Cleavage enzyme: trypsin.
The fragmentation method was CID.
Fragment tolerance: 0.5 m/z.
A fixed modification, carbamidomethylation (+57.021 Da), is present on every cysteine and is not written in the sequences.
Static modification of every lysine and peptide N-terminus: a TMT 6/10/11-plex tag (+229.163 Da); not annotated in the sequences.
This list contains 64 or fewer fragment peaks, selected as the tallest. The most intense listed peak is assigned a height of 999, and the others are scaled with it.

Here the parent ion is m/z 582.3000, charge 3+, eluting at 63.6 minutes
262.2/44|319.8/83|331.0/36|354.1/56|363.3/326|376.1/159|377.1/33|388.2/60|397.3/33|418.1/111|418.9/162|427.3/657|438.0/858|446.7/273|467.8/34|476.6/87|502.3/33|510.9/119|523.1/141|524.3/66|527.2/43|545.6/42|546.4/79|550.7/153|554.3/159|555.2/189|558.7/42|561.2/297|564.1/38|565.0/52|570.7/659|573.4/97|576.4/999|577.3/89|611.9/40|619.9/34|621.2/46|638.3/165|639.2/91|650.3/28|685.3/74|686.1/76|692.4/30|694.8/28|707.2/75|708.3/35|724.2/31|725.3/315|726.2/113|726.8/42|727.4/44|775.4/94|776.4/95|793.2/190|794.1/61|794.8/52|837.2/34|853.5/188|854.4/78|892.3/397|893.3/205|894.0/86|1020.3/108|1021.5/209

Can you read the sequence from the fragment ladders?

The 3+ precursor ion, m/z 582.3000, has neutral mass 1743.878 Da.

The y ladder begins at 19.018 (water plus a proton) and is read from the C-terminus:
y1 376.1: +357.1 = K(+229.16)
y2 523.1: +147.0 = a mass that would fit F, or M(+15.99)
y3 638.3: +115.2 = D
y4 725.3: +87.0 = S
y5 853.5: +128.2 = Q
Last y -> MH+ (whole peptide): 891.4 = an unread stretch

From a start of one proton (1.007), the b ions read from the N-terminal end:
b(n) 692.4: +691.4 = an unread stretch
b(n) 793.2: +100.8 = T
b(n) 892.3: +99.1 = V
b(n) 1020.3: +128.0 = Q

The steps fix [gap 691.4]TVQSD[gap 147.0]K, where a mass stands for residues that they leave open.

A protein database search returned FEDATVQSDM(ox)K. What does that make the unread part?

691.4 = (tmt)-FEDA (calculated 691.338)
147.0 = M(ox) (calculated 147.035)
Whole peptide: calculated 1743.875 Da, measured 1743.878.

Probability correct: 99%
Fragment annotation: prec-H2O^3 at 576.4 | b6-H2O^2 at 438.0 | y5^2 at 427.3 | b6 at 892.3 | y4^2 at 363.3 | y4 at 725.3 | b6^2 at 446.7 | b6 M+1 at 893.3 | b5 at 793.2 | y5 at 853.5 | y3 at 638.3 | y1 at 376.1 | y2 at 523.1 | b7^2 at 510.9 | y4 M+1 at 726.2 | y5-H2O^2 at 418.1 | b7 at 1020.3 | y3 M+1 at 639.2 | y6^2 at 476.6 | y3^2 at 319.8 | y5 M+1 at 854.4 | y4-H2O at 707.2 | b5 M+1 at 794.1 | y7^2 at 527.2 | y4-H2O M+1 at 708.3 | b4 at 692.4